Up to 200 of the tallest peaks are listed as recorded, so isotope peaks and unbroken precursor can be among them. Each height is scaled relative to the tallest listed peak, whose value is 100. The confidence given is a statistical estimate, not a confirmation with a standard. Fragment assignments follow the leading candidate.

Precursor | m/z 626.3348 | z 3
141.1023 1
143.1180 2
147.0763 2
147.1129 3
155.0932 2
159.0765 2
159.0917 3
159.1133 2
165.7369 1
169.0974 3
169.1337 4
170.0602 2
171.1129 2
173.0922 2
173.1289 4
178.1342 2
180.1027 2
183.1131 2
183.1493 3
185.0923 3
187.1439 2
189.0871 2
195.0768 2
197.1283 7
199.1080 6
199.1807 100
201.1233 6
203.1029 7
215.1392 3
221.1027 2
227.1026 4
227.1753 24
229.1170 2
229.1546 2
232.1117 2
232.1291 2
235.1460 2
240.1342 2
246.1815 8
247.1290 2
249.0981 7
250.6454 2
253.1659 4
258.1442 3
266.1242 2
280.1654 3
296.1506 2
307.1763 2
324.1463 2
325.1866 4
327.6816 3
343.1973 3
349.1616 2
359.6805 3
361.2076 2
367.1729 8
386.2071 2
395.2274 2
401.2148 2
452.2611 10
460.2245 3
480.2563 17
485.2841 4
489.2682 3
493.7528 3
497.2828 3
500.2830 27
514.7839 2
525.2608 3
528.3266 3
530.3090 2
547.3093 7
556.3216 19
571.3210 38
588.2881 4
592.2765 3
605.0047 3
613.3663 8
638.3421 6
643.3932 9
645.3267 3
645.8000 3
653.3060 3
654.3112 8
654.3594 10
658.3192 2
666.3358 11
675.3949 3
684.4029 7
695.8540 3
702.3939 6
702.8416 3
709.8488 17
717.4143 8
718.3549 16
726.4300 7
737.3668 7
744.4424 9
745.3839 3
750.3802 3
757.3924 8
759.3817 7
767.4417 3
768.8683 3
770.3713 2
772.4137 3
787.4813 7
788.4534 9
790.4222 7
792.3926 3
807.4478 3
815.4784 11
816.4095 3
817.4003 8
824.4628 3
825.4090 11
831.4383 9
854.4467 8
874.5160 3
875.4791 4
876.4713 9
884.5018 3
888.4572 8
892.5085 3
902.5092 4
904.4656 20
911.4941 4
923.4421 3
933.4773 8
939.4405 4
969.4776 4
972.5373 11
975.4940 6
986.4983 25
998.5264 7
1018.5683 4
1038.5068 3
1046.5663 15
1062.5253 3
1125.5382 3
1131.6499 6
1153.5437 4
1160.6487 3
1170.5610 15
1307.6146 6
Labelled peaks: 229.1170 [y2-H2O], 240.1342 [int. SGL-H2O], 247.1290 [y2], 250.6454 [y4^2], 253.1659 [b2-NH3], 258.1442 [int. SGL], 327.6816 [y6-CH4SO^2], 359.6805 [y6^2], 386.2071 [y3-NH3], 500.2830 [y4], 514.7839 [b10-H2O^2], 530.3090 [int. RLPY], 571.3210 [y5], 605.0047 [p-CH4SO^3], 643.3932 [b5], 645.3267 [b12-NH3^2], 654.3594 [y6-CH4SO], 718.3549 [y6], 726.4300 [b6-H2O], 744.4424 [b6], 767.4417 [y7-CH4SO], 787.4813 [a7], 815.4784 [b7], 824.4628 [y8-CH4SO], 831.4383 [y7], 874.5160 [a8], 884.5018 [b8-H2O], 888.4572 [y8], 902.5092 [b8], 911.4941 [y9-CH4SO], 975.4940 [y9], 998.5264 [y10-CH4SO], 1018.5683 [a10], 1046.5663 [b10], 1062.5253 [y10]
ID: IRLPYTASSGLM(ox)APREV (high)
Mass error: -2.7 ppm | Share of listed intensity explained: 27% | Organism: Mus musculus | Observed mass: 1875.983 Da | Residues the ladder does not order: I1-Y5, P14-R15, E16-V17

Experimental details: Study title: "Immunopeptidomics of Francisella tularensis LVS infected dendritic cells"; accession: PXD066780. No protease was added before measurement. Acquisition was done on Q Exactive.